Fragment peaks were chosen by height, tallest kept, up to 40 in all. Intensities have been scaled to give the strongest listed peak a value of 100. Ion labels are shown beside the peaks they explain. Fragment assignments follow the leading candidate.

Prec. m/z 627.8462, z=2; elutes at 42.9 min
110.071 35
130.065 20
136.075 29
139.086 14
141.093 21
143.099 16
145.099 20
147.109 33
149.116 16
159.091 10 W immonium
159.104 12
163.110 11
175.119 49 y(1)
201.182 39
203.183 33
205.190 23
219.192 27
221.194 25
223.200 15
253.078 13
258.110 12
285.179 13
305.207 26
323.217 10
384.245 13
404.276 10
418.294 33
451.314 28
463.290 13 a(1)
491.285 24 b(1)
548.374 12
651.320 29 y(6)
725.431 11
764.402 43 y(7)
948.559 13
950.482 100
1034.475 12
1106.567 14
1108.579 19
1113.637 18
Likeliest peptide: (+304.21)-WLGANSFR, low, 50%; alternatively other, low, 50%
Neutral mass: 1253.678 Da

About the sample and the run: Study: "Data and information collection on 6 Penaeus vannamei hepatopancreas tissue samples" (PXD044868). The sample was sourced from Penaeus vannamei. The sample: material: hepatopancreas; treatment: white spot syndrome virus infection; time: 12 h post infection. The protein sample was treated with trypsin for digestion. For these measurements the instrument was Q Exactive HF.